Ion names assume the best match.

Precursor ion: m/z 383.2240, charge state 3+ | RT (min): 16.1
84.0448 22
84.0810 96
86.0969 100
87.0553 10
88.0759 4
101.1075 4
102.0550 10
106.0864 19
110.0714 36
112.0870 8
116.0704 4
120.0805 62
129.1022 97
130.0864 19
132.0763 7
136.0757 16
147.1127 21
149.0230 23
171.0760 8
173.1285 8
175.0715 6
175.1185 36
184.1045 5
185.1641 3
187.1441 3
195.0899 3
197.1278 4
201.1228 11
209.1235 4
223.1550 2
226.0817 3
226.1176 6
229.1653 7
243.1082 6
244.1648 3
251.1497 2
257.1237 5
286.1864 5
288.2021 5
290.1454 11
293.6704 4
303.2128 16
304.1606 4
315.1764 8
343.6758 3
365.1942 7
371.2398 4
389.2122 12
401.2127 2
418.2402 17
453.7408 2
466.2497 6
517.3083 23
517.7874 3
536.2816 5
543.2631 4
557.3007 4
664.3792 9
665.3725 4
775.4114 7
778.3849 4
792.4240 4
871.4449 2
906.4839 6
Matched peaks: imm Q-17 (84.04); imm K-17 (84.08); imm L/I (86.10); imm N (87.06); imm K (101.11); imm R-17 (112.09); imm F (120.08); y1-18 (129.10); y1-17 (130.09); y1 (147.11); y2-17 (286.19); y2 (303.21); y3-17 (401.21); y3 (418.24); y7^2 (453.74); y4 (517.31); y8^2 (517.79); y5 (664.38); y6-17 (775.41); y6 (792.42); y7 (906.48)
Call: LKNQFVDRK (99%)
Chemical formula: C51H86N16O14
Theoretical neutral mass: 1146.6509 Da
Error: -0.7 ppm
Explained intensity: 62%
From protein: Spectrin alpha chain (A0A5K4F8H0)
Species: Schistosoma mansoni
Neutral mass: 1146.650 Da
Residues the ladder does not order: none

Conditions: Sample organism: Schistosoma mansoni. Recorded for this sample: material: male posterior third (back end); time: adult, 45 days after mouse infection; sex: male. Digestion: trypsin.